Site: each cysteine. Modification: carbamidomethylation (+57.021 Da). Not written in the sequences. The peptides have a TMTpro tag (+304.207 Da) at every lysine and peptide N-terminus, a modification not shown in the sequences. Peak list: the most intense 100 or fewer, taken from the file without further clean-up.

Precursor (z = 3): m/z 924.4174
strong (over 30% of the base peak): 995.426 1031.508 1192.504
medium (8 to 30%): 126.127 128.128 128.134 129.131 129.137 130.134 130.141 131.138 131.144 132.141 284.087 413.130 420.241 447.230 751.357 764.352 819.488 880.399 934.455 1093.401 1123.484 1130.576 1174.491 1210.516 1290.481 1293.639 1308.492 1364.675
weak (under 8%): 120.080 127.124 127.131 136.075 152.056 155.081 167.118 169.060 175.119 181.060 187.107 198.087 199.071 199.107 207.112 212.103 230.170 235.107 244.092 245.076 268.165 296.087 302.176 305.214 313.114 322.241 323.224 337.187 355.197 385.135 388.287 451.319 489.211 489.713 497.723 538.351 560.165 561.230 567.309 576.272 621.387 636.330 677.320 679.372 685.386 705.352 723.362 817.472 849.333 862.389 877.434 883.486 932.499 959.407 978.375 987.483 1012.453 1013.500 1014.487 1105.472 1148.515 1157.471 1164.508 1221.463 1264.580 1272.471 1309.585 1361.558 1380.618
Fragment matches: 175.119 -> y1 +R, 447.230 -> y4 +GNT, 576.272 -> y5 +E, 677.320 -> y6 +T, 764.352 -> y7 +S, 877.434 -> y8 +I, 934.455 -> y9 +G, 1031.508 -> y10 +P, 1130.576 -> y11 +V, 1293.639 -> y12 +Y, 1364.675 -> y13 +A, 420.241 -> b1 +D, 567.309 -> b2 +F, 849.333 -> b4 +S(+79.97)D, 978.375 -> b5 +E, 1093.401 -> b6 +D, 1221.463 -> b7 +Q, 1308.492 -> b8 +S, 1013.500 -> y10-H2O, 1014.487 -> y10-NH3, 636.330 -> b3-H3PO4, 751.357 -> b4-H3PO4, 880.399 -> b5-H3PO4, 995.426 -> b6-H3PO4, 1123.484 -> b7-H3PO4, 1210.516 -> b8-H3PO4, 1290.481 -> b8-H2O, 1309.585 -> b9-H3PO4, 1380.618 -> b10-H3PO4, 155.081 -> int. PG, 187.107 -> int. SV, 207.112 -> int. AY-CO, 235.107 -> int. AY, 244.092 -> int. DQ, 245.076 -> int. DE, 268.165 -> int. PGI, 355.197 -> int. PGIS, 120.080 -> F immonium, 136.075 -> Y immonium, 305.214 -> cleaved tag, 126.127 -> tag reporter, 127.124 -> tag reporter, 127.131 -> tag reporter, 128.128 -> tag reporter, 128.134 -> tag reporter, 129.131 -> tag reporter, 129.137 -> tag reporter, 130.134 -> tag reporter, 130.141 -> tag reporter, 131.138 -> tag reporter, 131.144 -> tag reporter, 132.141 -> tag reporter
Hits:
1) DFS(+79.97)DEDQSVAYVPGISTEGNTR (confidence 99%)
Mods: phosphorylation on S3; Precursor mass error: +0.3 ppm; Matched intensity: 72%; Observed mass: 2770.230 Da; Residues whose order the peaks leave open: S3-D4, G19-T21

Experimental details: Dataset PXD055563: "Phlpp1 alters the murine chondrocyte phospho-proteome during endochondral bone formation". The biological source of the sample is Mus musculus. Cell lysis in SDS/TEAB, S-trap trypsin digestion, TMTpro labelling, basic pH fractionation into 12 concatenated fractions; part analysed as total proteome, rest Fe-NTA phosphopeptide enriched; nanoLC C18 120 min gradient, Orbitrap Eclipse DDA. Recorded for this sample: material: chondrocytes; extract: phosphopeptide enriched (Fe-NTA); fraction: 07. Cleavage enzyme: trypsin.